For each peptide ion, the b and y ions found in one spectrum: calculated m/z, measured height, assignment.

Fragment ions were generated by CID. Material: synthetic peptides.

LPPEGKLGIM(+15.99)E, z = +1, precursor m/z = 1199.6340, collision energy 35
408.18; 6 y_3
437.24; 12 b_4
465.20; 5 y_4
494.26; 20 b_5
578.29; 20 y_5
622.36; 160 b_6
706.38; 38 y_6
735.44; 210 b_7
763.40; 193 y_7
792.46; 195 b_8
892.44; 53 y_8
905.55; 999 b_9
989.50; 520 y_9
1052.58; 305 b_10
1086.55; 255 y_10

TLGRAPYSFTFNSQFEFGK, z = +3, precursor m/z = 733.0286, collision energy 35
214.63; 1 b_4^2
215.14; 9 b_2
272.16; 4 b_3
298.68; 4 b_6^2
314.16; 4 y_5^2
351.20; 340 y_3
378.19; 2 y_6^2
380.21; 5 b_7^2
421.71; 24 y_7^2
423.73; 26 b_8^2
428.26; 26 b_4
478.73; 66 y_8^2
480.25; 193 y_4
497.26; 116 b_9^2
499.30; 59 b_5
547.79; 697 b_10^2
552.26; 195 y_9^2
596.35; 20 b_6
602.79; 291 y_10^2
621.32; 624 b_11^2
627.31; 345 y_5
676.32; 140 y_11^2
678.34; 683 b_12^2
719.84; 44 y_12^2
721.86; 999 b_13^2
755.37; 221 y_6
759.41; 118 b_7
785.89; 384 b_14^2
801.37; 8 y_13^2
842.40; 519 y_7
846.45; 124 b_8
849.89; 14 y_14^2
859.42; 315 b_15^2
885.41; 47 y_15^2
923.94; 823 b_16^2
956.45; 696 y_8
963.46; 26 y_16^2
991.97; 396 y_17^2
993.52; 300 b_9
1048.52; 13 y_18^2
1094.56; 228 b_10
1103.52; 283 y_9
1204.56; 141 y_10
1241.63; 53 b_11
1351.63; 15 y_11
1355.67; 22 b_12
1438.66; 5 y_12
1442.71; 2 b_13
1601.73; 1 y_13
1717.83; 1 b_15

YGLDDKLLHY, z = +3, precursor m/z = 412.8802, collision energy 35
160.07; 1 y_2^2
182.08; 55 y_1
221.09; 69 b_2
273.16; 30 y_4^2
319.14; 32 y_2
334.18; 25 b_3
394.72; 871 y_6^2
403.21; 5 b_7^2
432.22; 71 y_3
449.20; 287 b_4
452.23; 54 y_7^2
459.75; 1 b_8^2
528.28; 99 b_9^2
537.28; 999 y_9^2
545.31; 118 y_4
564.23; 15 b_5
673.40; 5 y_5
692.33; 11 b_6
788.43; 7 y_6
805.41; 1 b_7
903.46; 6 y_7
918.49; 4 b_8

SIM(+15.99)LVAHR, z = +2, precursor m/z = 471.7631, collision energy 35
175.12; 99 y_1
201.12; 106 b_2
298.19; 10 y_5^2
312.18; 132 y_2
348.16; 218 b_3
371.71; 999 y_6^2
383.21; 494 y_3
428.25; 86 y_7^2
461.24; 162 b_4
482.28; 355 y_4
560.31; 98 b_5
595.37; 400 y_5
631.35; 30 b_6
742.40; 382 y_6
768.41; 86 b_7

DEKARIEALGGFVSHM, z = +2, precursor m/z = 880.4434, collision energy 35
245.08; 1 b_2
287.12; 125 y_2
373.17; 23 b_3
374.15; 244 y_3
424.21; 13 y_8^2
444.21; 29 b_4
457.24; 19 b_8^2
473.22; 71 y_4
513.78; 23 b_9^2
524.25; 27 y_10^2
542.29; 35 b_10^2
600.31; 68 b_5
620.29; 78 y_5
644.34; 108 b_12^2
677.31; 97 y_6
693.87; 79 b_13^2
694.36; 79 y_13^2
713.39; 144 b_6
734.33; 407 y_7
737.39; 42 b_14^2
758.41; 346 y_14^2
805.92; 999 b_15^2
822.93; 831 y_15^2
842.44; 310 b_7
847.41; 593 y_8
913.47; 151 b_8
918.45; 287 y_9
1026.56; 374 b_9
1047.49; 78 y_10
1083.58; 117 b_10
1140.60; 69 b_11
1160.58; 75 y_11
1287.67; 162 b_12
1316.68; 34 y_12
1386.74; 537 b_13
1387.72; 268 y_13
1473.77; 173 b_14
1515.81; 3 y_14
1644.85; 1 y_15

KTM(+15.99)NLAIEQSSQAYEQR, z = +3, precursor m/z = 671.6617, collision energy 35
230.15; 6 b_2
246.12; 4 b_4^2
298.15; 25 y_4^2
303.18; 177 y_2
338.18; 13 b_6^2
377.19; 9 b_3
394.72; 28 b_7^2
397.69; 61 y_6^2
432.22; 560 y_3
441.21; 96 y_7^2
459.24; 142 b_8^2
484.73; 125 y_8^2
491.23; 32 b_4
523.27; 154 b_9^2
548.75; 206 y_9^2
566.79; 322 b_10^2
595.28; 812 y_4
604.31; 243 b_5
610.30; 174 b_11^2
613.28; 312 y_10^2
666.32; 463 y_5
674.33; 6 b_12^2
675.35; 80 b_6
705.34; 53 y_12^2
709.85; 999 b_13^2
761.88; 22 y_13^2
788.43; 323 b_7
791.38; 654 b_14^2
794.38; 299 y_6
818.90; 19 y_14^2
855.90; 409 b_15^2
881.41; 246 y_7
917.48; 131 b_8
919.93; 129 b_16^2
968.44; 202 y_8
1045.53; 100 b_9
1096.50; 67 y_9
1132.57; 43 b_10
1219.60; 34 b_11
1225.54; 26 y_10
1338.63; 5 y_11
1347.66; 3 b_12
1409.67; 4 y_12

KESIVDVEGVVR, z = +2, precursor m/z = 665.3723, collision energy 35
258.14; 167 b_2
274.19; 40 y_2
345.18; 33 b_3
373.26; 22 y_3
386.22; 2 b_7^2
387.21; 3 y_7^2
430.28; 388 y_4
458.26; 100 b_4
479.25; 2 b_9^2
493.29; 6 y_9^2
528.78; 8 b_10^2
557.33; 185 b_5
559.32; 307 y_5
578.32; 7 b_11^2
601.32; 71 y_11^2
658.39; 572 y_6
672.36; 99 b_6
771.42; 91 b_7
773.42; 907 y_7
872.48; 999 y_8
900.47; 143 b_8
957.49; 27 b_9
985.57; 204 y_9
1056.56; 67 b_10
1072.60; 940 y_10
1155.63; 93 b_11
1201.64; 641 y_11

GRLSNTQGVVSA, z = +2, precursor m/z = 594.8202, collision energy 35
177.09; 99 y_2
214.13; 17 b_2
276.16; 241 y_3
315.17; 4 b_6^2
327.21; 11 b_3
375.22; 15 y_4
379.20; 3 b_7^2
407.71; 8 b_8^2
414.25; 44 b_4
432.25; 72 y_5
457.25; 207 b_9^2
506.78; 999 b_10^2
528.29; 135 b_5
550.30; 873 b_11^2
560.30; 54 y_6
566.31; 3 y_11^2
629.34; 60 b_6
661.35; 42 y_7
757.40; 194 b_7
775.39; 14 y_8
814.42; 50 b_8
862.43; 7 y_9
913.48; 808 b_9
975.51; 19 y_10
1012.55; 667 b_10
1099.59; 1 b_11

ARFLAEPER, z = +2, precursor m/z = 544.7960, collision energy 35
175.12; 169 y_1
228.15; 62 b_2
265.63; 1 y_4^2
280.17; 1 b_5^2
301.15; 1 y_5^2
304.16; 7 y_2
344.69; 1 b_6^2
375.21; 20 b_3
393.22; 13 b_7^2
401.21; 793 y_3
431.23; 11 y_7^2
457.74; 4 b_8^2
488.30; 41 b_4
509.28; 29 y_8^2
530.26; 72 y_4
559.34; 105 b_5
601.29; 171 y_5
688.38; 999 b_6
714.38; 133 y_6
785.43; 21 b_7
861.45; 327 y_7
914.47; 389 b_8
1017.55; 1 y_8

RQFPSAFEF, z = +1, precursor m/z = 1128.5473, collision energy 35
432.24; 47 b_3
442.20; 4 y_3
513.23; 8 y_4
529.29; 16 b_4
616.32; 37 b_5
687.36; 36 b_6
697.32; 160 y_6
834.43; 123 b_7
844.39; 35 y_7
963.47; 999 b_8
972.45; 14 y_8